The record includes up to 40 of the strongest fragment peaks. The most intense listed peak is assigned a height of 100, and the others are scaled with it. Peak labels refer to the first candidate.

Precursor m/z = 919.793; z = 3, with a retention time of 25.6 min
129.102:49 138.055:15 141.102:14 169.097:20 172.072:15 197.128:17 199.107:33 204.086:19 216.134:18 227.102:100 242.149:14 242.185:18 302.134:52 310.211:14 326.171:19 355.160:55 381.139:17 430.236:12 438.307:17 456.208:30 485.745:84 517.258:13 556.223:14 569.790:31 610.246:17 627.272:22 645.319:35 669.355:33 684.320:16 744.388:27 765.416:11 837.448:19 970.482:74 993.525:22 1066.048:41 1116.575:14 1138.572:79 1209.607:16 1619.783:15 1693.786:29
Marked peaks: 302.13 y3, 517.26 y5, 645.32 y7, 744.39 y8, 970.48 y10, 485.75 y10^2, 1138.57 y12, 569.79 y12^2, 1209.61 y13, 1693.79 y17, 1066.05 y21^2, 1116.58 y22^2, 172.07 b2, 627.27 b6, 1619.78 b15, 381.14 b4-NH3, 610.25 b6-NH3, 141.10 internal AP-CO, 169.10 internal AP, 197.13 internal PV, 199.11 internal TP, 216.13 internal SK, 227.10 internal PE, 242.19 internal LK, 310.21 internal PVL, 326.17 internal PEV, 355.16 internal PEQ, 438.31 internal PVLK, 456.21 internal PEQT, 556.22 internal PEEEA
Ranked matches:
- GNPEQTPVLKPEEEAPAPEVGASKPEG, 0.90
Elemental formula: C119H189N31O44
Calculated monoisotopic mass: 2756.3505 Da
Matched intensity: 82%
Bonds covered: 11 of 26
From protein: Vitronectin (VTN, P04004)
Position in protein: 108-134
Species: Homo sapiens
Observed mass: 2756.357 Da
Order not fixed by the main ion series: G1-N2, P3-Q5, P7-K10, P11-E14, P16-A17, P18-E19, G21-A22, S23-K24, P25-G27

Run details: organism=Homo sapiens. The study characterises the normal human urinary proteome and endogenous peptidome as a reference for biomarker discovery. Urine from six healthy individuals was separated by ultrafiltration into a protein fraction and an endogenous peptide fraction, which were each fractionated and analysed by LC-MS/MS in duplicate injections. The experiment used HCD for fragmentation.